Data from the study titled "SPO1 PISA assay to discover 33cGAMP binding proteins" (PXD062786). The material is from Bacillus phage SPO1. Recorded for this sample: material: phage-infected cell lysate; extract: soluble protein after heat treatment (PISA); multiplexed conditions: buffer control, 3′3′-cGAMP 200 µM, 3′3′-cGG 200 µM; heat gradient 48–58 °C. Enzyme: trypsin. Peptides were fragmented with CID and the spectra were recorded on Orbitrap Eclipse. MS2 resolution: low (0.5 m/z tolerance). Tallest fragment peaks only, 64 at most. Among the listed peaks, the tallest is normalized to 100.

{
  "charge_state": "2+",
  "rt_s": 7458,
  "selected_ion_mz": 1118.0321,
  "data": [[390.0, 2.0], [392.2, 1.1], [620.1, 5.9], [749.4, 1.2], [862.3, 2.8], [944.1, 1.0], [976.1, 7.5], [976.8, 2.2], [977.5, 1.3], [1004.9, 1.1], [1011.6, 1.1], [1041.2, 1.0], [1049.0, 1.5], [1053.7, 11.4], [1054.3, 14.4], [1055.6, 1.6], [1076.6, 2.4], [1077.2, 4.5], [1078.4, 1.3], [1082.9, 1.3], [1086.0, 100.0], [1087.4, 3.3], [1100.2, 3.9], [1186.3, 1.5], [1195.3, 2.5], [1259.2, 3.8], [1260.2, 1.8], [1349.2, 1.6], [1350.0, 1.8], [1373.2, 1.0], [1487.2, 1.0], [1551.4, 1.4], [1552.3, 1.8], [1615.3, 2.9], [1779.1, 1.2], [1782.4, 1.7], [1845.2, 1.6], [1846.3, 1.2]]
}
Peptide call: (+304.21)-SLDELNPIYM(+15.99)M(+15.99)SDSGAR
Posterior probability: 90%
Mods: a TMTpro tag on the N-terminus, oxidation on M10 and oxidation on M11; Elemental formula: C87[13C]7H152N22[15N]2O34S2; Calculated monoisotopic mass: 2234.0520 Da; Precursor error: -1.0 ppm; Bond coverage: 4 of 16; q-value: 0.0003; Residues whose order the peaks leave open: S1-D3, E4-L5, P7-I8, Y9-R17
Fragment ions:
mz,ion
620.1,b3
862.3,b5
976.1,b6
1186.3,b8
1259.2,y11
1260.2,y11 isotope
1615.3,y14